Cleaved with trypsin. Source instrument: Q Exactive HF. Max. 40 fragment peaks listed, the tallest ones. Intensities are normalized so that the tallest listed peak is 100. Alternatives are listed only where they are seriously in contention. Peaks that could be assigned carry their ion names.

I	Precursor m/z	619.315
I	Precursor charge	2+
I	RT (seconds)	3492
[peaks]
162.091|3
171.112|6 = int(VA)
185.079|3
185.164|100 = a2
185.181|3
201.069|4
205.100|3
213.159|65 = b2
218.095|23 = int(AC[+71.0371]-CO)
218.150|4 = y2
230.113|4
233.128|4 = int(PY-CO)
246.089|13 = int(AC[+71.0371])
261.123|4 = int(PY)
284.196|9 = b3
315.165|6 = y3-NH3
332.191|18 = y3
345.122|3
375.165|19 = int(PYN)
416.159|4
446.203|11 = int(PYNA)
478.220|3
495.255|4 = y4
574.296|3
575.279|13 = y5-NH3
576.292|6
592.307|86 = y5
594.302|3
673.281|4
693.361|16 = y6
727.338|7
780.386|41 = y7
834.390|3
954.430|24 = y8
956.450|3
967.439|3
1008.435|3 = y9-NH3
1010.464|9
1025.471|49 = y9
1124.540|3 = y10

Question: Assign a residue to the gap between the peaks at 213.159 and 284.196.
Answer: Difference 71.037, in line with alanine (A) (residue mass 71.037).

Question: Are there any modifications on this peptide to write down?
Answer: Yes, specifically propionamide on C4.

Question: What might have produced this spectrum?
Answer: IVAC[+71.0371]STPYNAK (strong)

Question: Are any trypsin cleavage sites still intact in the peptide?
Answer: None.